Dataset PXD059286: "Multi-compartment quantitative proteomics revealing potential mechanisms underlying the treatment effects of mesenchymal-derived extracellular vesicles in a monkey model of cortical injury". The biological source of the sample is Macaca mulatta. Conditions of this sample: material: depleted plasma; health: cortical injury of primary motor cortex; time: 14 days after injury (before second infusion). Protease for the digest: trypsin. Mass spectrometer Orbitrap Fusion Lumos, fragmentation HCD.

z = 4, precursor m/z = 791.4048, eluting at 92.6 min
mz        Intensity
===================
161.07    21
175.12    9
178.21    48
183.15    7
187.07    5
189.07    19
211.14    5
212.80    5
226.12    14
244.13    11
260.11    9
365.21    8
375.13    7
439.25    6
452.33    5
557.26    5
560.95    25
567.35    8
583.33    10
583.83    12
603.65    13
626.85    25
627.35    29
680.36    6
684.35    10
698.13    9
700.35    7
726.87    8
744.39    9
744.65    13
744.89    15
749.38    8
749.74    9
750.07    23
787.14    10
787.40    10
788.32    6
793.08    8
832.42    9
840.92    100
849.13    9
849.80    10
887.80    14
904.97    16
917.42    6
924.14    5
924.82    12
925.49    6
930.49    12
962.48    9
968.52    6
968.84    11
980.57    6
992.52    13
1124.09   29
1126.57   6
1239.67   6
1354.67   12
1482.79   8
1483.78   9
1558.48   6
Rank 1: GMADQDGLKPIIDKPSEDSPPLEMLGPRR (99%)
Modified residues: none; Theoretical neutral mass: 3161.5849 Da; Share of listed intensity explained: 64%; Cleavages seen: 15 of 28; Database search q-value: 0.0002; Order not fixed by the main ion series: G1-M2, Q5-D6, G7-L8, P10-I11, P15-E17, P20-E23, M24-R28
Fragment annotation:
ion	m/z
a(2)	161.07
y(1)	175.12
PI-CO internal	183.15
AD internal	187.07
b(2)	189.07
PI internal	211.14
DK internal	244.13
b(3)	260.11
y(6)(2+)	365.21
b(4)	375.13
PIID internal	439.25
LKPI internal	452.33
y(15)(3+)	560.95
PIIDK internal	567.35
y(10)(2+)	583.33
y(10)(2+)+i	583.83
y(16)(3+)	603.65
y(11)(2+)	626.85
y(11)(2+)+i	627.35
y(12)(2+)	684.35
y(27)(4+)	744.39
y(20)(3+)	749.74
p-NH3(4+)	787.14
p-NH3(4+)+i	787.40
b(8)	788.32
y(15)-NH3(2+)	832.42
y(15)(2+)	840.92
y(23)(3+)	849.13
y(16)(2+)	904.97
y(17)(2+)	962.48
y(26)(3+)	968.52
y(20)(2+)	1124.09
b(11)	1126.57
b(13)	1354.67
b(14)	1482.79
b(14)+i	1483.78